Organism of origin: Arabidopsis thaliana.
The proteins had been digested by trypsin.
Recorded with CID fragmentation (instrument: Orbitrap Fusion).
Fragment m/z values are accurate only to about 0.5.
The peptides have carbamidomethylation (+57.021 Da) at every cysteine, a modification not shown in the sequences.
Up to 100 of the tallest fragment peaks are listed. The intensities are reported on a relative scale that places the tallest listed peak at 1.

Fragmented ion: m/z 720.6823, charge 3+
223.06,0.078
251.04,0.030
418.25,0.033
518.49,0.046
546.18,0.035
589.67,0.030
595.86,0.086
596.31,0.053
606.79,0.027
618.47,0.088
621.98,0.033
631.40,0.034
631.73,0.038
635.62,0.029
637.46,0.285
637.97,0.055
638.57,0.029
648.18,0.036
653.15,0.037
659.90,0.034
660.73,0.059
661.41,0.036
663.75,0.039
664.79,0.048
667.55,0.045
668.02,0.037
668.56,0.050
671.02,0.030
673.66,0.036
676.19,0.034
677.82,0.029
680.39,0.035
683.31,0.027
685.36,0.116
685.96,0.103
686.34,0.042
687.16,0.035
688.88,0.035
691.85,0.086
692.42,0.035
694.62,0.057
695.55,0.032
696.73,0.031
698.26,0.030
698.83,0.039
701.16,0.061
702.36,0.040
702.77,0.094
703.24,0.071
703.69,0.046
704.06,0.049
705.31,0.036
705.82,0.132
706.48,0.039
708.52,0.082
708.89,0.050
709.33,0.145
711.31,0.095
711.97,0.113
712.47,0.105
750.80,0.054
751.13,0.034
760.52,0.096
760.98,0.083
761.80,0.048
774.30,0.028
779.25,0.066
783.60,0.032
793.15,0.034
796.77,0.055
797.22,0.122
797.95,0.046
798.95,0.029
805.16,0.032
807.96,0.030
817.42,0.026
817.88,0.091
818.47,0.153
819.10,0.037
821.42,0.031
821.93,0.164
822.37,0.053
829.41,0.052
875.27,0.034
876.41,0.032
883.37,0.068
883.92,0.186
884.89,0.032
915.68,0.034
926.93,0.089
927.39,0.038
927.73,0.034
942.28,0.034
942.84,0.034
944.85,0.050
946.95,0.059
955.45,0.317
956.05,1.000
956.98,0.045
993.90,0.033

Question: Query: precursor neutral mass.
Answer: It is 2159.025 Da, since (m/z − 1.00728) × 3 gives that value.

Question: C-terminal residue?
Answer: R = arginine.

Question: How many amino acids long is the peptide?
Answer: Peptide length = 19 residues.

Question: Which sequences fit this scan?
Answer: SYGSMDSLEPSKLFAEKDR [near certain, 99%]

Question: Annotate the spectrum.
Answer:
m/z 418.25: y3
m/z 595.86: y10^2
m/z 760.52: y13^2
m/z 817.88: y14^2
m/z 883.92: y15^2
m/z 955.45: y17^2
m/z 637.46: y17^3
m/z 691.85: y18^3
m/z 251.04: b2
m/z 618.47: y5 or y16^3
m/z 926.93: y16^2 or b17-H2O^2

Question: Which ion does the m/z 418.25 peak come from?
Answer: The ion y3 gives the peak at m/z 418.25; it corresponds to the last 3 residues (KDR), charge 1+.

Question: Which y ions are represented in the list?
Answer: y3, y10, y13, y14, y15, y17 and y18.

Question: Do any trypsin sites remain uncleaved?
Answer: 2, after K12 and K17.

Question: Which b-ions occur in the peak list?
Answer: b2.